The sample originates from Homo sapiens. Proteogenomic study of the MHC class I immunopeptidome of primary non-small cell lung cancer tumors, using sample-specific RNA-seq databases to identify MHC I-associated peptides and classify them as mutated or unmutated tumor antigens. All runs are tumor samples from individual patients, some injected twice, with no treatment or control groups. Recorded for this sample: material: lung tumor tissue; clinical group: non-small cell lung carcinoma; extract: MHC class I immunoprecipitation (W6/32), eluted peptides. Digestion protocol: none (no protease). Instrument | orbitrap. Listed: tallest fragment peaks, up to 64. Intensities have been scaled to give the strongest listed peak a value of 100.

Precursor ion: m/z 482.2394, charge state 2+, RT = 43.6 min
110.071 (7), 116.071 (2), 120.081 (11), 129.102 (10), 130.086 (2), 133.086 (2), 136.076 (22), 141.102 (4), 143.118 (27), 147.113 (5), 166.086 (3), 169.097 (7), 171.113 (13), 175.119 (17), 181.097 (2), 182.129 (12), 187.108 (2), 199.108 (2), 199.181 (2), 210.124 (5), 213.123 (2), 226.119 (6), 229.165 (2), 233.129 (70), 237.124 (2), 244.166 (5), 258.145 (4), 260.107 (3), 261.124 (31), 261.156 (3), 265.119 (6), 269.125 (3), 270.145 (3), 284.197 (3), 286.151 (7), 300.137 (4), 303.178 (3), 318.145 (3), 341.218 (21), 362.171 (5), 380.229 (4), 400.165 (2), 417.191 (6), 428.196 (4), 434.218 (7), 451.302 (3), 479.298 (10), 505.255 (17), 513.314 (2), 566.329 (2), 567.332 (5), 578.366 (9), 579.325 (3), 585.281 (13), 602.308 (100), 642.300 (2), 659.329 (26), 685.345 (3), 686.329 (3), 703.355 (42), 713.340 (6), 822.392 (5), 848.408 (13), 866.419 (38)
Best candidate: PYTPAMQR
Match probability: 0.99
Modified residues: none
Calculated monoisotopic mass: 962.4644 Da
Error: -0.1 ppm
Backbone bonds with an ion: 7 of 7
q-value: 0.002
Protein match: Heme oxygenase 1 (HMOX1, P09601)
Taxon: Homo sapiens
Precursor neutral mass: 962.464 Da
Stretches of unproven order: none
Fragment matches:
602.31	y5
233.13	a2
703.36	y6
866.42	y7
261.12	b2
136.08	imm(Y)
505.26	y4
175.12	y1
585.28	y5-NH3
171.11	internal TP-CO
848.41	y7-H2O
169.10	internal PA
434.22	y3
286.15	y2-NH3
417.19	y3-NH3
265.12	internal YT
362.17	b3
300.14	internal PAM
428.20	internal PAMQ
141.10	internal PA-CO
303.18	y2
686.33	y6-NH3
260.11	internal MQ
685.35	y6-H2O
270.15	internal TPA
181.10	internal TP-H2O
237.12	internal YT-CO
199.11	internal TP